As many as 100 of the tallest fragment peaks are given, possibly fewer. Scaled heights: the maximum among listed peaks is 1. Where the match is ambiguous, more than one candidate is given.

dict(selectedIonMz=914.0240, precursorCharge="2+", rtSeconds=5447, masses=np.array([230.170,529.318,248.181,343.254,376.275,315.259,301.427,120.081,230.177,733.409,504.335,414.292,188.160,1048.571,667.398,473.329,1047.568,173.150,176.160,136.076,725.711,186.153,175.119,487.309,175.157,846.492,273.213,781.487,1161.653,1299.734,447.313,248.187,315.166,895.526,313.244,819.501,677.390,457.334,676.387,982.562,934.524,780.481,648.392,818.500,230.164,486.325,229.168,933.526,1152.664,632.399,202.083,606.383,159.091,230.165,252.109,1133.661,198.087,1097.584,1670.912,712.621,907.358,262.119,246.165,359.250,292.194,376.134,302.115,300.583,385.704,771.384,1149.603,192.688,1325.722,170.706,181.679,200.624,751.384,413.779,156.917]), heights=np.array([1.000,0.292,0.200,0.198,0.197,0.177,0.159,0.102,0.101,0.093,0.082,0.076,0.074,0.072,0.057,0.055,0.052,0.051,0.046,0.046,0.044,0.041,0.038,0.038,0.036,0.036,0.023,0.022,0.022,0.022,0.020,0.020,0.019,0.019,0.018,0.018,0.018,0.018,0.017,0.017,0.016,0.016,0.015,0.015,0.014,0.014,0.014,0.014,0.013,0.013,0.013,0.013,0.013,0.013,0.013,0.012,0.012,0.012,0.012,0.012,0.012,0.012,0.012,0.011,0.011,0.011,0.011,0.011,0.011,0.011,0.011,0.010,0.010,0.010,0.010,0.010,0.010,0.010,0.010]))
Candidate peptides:
#1 [TMT6plex]-IADFGLSNLYQK[TMT6plex] [99%]
Formula: C79[13C]8H137N17[15N]2O23; Calculated monoisotopic mass: 1826.0344 Da; Error: -0.5 ppm; Backbone bonds with an ion: 11 of 11; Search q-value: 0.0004; Protein match: NUAK family SNF1-like kinase 1 (Nuak1, Q641K5); Organism: Mus musculus; Observed mass: 1826.033 Da; Order not shown by the fragments: none
Fragment annotation:
376.275,y_1
504.335,y_2
667.398,y_3
780.481,y_4
343.254,b_1
414.292,b_2
529.318,b_3
676.387,b_4
733.409,b_5
846.492,b_6
933.526,b_7
1047.568,b_8
359.250,y_1-NH3
486.325,y_2-H2O
487.309,y_2-NH3
1133.661,y_8-H2O
315.259,a_1
648.392,a_4
818.500,a_6
315.166,internal LSN
120.081,F immonium
136.076,Y immonium
230.170,intact tag
934.524,b_7 iso1

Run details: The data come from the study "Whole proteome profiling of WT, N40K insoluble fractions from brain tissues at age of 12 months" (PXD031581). Species of origin: Mus musculus. Conditions of this sample: run type: fraction series; material: hippocampus; time: 12 months of age; extract: RIPA-insoluble fraction (8 M urea, 2% SDS); tmt mix: wild type and N40K transgenic; fraction: 33. Protease for the digest: trypsin. Which instrument and fragmentation? Q Exactive HF and HCD.